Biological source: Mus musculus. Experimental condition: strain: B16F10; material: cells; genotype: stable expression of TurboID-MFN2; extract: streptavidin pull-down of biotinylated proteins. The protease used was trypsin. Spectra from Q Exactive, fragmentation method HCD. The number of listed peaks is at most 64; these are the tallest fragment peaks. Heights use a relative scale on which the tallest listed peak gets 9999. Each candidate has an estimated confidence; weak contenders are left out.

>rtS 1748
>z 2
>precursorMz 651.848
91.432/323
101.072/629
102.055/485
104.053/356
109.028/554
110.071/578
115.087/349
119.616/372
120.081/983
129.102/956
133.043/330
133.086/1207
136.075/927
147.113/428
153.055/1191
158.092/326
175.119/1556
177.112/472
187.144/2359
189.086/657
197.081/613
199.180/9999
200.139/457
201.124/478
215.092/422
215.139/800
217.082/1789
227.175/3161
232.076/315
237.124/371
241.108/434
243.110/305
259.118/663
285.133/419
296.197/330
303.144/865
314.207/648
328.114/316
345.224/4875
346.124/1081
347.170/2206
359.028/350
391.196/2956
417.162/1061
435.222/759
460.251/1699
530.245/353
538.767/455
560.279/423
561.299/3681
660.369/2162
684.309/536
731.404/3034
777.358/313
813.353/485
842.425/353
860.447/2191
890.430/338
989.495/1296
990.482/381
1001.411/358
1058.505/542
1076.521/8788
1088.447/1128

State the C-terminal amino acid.
R, arginine.

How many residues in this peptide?
12 residues.

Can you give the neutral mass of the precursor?
(m/z − 1.00728) × 2 = 1301.681 Da.

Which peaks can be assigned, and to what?
175.119 [y1+]; 345.224 [y3+]; 460.251 [y4+]; 561.299 [y5+]; 660.369 [y6+]; 731.404 [y7+]; 860.447 [y8+]; 989.495 [y9+]; 1076.521 [y10+]; 538.767 [y10++]; 227.175 [b2+]; 314.207 [b3+]; 158.092 [y1-NH3+]; 1058.505 [y10-H2O+]; 296.197 [b3-H2O+]; 199.180 [a2+]; 189.086 [internal SE-CO]; 201.124 [internal IS]; 217.082 [internal SE]; 328.114 [internal SEE-H2O]; 346.124 [internal SEE]; 417.162 [internal SEEA]; 102.055 [Imm-E]

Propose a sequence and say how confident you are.
1. LISEEAVTN[Deamidated]GLR (confidence 99%)

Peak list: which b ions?
b2 and b3.

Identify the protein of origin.
Vang-like protein 1 (Vangl1, Q80Z96), residues 467 to 478.

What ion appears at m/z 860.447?
It is y8+ at m/z 860.447: the last 8 residues (EAVTNGLR), charge 1+.

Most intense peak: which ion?
The peak at m/z 199.180 belongs to a2+, i.e. the first 2 residues (LI), charge 1+, minus CO.